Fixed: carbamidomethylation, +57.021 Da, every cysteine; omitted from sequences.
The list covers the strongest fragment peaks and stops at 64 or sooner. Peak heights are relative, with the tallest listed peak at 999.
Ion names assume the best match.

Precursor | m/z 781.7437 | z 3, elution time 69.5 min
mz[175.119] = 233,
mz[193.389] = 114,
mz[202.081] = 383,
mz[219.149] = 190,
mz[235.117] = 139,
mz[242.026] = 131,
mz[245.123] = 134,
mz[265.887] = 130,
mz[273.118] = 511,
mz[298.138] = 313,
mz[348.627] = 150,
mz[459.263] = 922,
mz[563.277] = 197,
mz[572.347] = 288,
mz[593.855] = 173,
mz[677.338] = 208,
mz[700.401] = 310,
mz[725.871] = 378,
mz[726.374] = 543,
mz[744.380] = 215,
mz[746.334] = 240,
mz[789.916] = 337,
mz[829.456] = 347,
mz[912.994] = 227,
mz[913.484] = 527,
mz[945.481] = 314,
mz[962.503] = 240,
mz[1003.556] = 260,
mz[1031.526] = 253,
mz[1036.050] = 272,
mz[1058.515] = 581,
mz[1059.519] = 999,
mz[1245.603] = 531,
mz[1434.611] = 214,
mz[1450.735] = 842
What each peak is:
- y1, 175.119
- b2, 202.081
- a3, 245.123
- b3, 273.118
- y12^2, 677.338
- y13^2, 725.871
- y13^2+i, 726.374
- y14^2, 789.916
- y16^2, 912.994
- y18^2, 1036.050
- y13, 1450.735
Candidate: NSAFVFVKPHANTEATQNLVR
Estimated probability: 0.90
Mods: none
Formula: C104H163N31O31
Intensity explained: 34%
Bond coverage: 7 of 20
Precursor neutral mass: 2342.209 Da
Order not fixed by the main ion series: N1-S2, F4-V5, F6-V7, H10-V20

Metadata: Sample conditions: organism: bacterioplankton community (unclassified bacteria); material: seawater, 0.2-3 µm filter fraction (free-living bacteria); setting: coastal North Sea, 1 m depth, spring phytoplankton bloom; time: sampling day 7; time of day: 9 pm (late); fraction: gel slice 19. The proteins underwent trypsin digestion. MS2 spectra: HCD, acquired on Q Exactive.